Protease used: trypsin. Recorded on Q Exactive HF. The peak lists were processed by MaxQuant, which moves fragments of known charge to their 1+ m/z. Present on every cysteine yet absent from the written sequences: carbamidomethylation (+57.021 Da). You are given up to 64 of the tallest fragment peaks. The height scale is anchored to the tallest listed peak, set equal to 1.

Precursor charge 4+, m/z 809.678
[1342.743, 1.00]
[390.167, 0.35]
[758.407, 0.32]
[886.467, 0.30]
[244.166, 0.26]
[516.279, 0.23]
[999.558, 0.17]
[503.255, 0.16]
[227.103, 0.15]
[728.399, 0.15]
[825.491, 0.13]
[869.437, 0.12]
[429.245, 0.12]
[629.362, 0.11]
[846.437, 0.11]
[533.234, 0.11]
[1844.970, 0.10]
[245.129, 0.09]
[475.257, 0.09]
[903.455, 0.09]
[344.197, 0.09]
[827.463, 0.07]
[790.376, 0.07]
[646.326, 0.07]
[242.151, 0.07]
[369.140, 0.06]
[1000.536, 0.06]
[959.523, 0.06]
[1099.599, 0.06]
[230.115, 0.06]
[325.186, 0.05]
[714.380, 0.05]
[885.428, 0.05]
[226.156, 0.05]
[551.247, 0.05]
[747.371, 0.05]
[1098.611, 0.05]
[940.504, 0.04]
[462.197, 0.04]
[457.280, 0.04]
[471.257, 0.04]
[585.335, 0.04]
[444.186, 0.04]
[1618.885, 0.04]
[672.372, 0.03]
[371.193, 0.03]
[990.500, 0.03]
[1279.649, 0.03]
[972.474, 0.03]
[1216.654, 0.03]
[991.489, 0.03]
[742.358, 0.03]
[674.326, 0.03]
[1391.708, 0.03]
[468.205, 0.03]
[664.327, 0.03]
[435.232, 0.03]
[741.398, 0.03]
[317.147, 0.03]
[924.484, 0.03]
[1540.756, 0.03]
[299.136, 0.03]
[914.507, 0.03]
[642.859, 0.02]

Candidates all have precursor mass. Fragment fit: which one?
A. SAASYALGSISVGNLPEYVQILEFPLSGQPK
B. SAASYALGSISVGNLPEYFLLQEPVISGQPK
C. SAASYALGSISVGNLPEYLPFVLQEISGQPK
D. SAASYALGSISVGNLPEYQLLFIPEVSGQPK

C = SAASYALGSISVGNLPEYLPFVLQEISGQPK. Tally of matched b and y ions: 11 for A, 12 for B, 16 for C and 10 for D.

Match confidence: very high
Fragment assignments:
ion	m/z
y2-H2O	226.156
int PE	227.103
b3	230.115
int LQ	242.151
y2	244.166
int PF	245.129
b4-H2O	299.136
b4	317.147
int NLP	325.186
int PFV	344.197
y7-NH3²⁺	371.193
int PEY	390.167
y4	429.245
int LPFV	457.280
b5-H2O	462.197
int LPEY	503.255
y5	516.279
b6-H2O	533.234
b6	551.247
y6	629.362
b7-H2O	646.326
b7	664.327
int PFVLQE	714.380
int PEYLPF	747.371
y7	758.407
b9-H2O	790.376
y8-NH3	869.437
y8	886.467
b10-H2O	903.455
b11-H2O	990.500
y9	999.558
y10	1098.611
y12	1342.743
b15	1391.708
y14	1618.885
y16	1844.970